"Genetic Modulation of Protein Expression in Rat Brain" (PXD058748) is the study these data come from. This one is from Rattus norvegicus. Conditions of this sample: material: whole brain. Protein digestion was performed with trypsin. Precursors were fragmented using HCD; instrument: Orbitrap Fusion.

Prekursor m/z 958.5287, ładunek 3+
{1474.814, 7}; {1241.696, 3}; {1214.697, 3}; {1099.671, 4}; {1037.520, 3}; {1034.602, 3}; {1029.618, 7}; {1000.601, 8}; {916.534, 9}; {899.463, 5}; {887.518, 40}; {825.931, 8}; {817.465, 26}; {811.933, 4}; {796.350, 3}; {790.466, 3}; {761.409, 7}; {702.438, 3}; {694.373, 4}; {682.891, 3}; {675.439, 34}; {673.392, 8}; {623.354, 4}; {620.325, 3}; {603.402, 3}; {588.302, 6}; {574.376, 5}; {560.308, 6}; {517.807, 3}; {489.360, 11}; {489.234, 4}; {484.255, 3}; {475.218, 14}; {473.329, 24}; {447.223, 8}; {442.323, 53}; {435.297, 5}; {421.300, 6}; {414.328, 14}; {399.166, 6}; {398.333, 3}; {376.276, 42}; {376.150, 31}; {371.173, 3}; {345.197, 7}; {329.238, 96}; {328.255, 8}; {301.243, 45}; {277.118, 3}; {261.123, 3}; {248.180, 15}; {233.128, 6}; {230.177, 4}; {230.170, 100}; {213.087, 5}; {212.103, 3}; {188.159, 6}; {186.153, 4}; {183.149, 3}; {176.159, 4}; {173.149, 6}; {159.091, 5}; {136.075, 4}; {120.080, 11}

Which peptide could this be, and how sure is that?
1) [+229.1629]-DFQGK[+229.1629]PNFEEFFEILTPK[+229.1629] [99%]

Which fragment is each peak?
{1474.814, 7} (n/a); {1241.696, 3} (n/a); {1214.697, 3} (n/a); {1099.671, 4} (n/a); {1037.520, 3} (b13^2); {1034.602, 3} (b5); {1029.618, 7} (n/a); {1000.601, 8} (n/a); {916.534, 9} (n/a); {899.463, 5} (b11^2); {887.518, 40} (n/a); {825.931, 8} (b10^2); {817.465, 26} (n/a); {811.933, 4} (n/a); {796.350, 3} (n/a); {790.466, 3} (n/a); {761.409, 7} (b9^2); {702.438, 3} (n/a); {694.373, 4} (n/a); {682.891, 3} (n/a); {675.439, 34} (n/a); {673.392, 8} (n/a); {623.354, 4} (b7^2); {620.325, 3} (b3); {603.402, 3} (n/a); {588.302, 6} (n/a); {574.376, 5} (y3); {560.308, 6} (n/a); {517.807, 3} (b5^2); {489.360, 11} (n/a); {489.234, 4} (n/a); {484.255, 3} (n/a); {475.218, 14} (n/a); {473.329, 24} (y2); {447.223, 8} (n/a); {442.323, 53} (n/a); {435.297, 5} (n/a); {421.300, 6} (n/a); {414.328, 14} (n/a); {399.166, 6} (n/a); {398.333, 3} (n/a); {376.276, 42} (y1); {376.150, 31} (n/a); {371.173, 3} (n/a); {345.197, 7} (b1); {329.238, 96} (n/a); {328.255, 8} (n/a); {301.243, 45} (n/a); {277.118, 3} (n/a); {261.123, 3} (n/a); {248.180, 15} (n/a); {233.128, 6} (n/a); {230.177, 4} (n/a); {230.170, 100} (cleaved tag); {213.087, 5} (n/a); {212.103, 3} (n/a); {188.159, 6} (n/a); {186.153, 4} (n/a); {183.149, 3} (n/a); {176.159, 4} (n/a); {173.149, 6} (n/a); {159.091, 5} (n/a); {136.075, 4} (n/a); {120.080, 11} (F immonium)

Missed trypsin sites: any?
Zero.

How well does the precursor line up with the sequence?
By calculation the m/z is 958.5279, which means an error of +0.8 ppm.

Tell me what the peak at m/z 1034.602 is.
The m/z 1034.602 peak is b5, meaning the first 5 residues (DFQGK), charge 1+.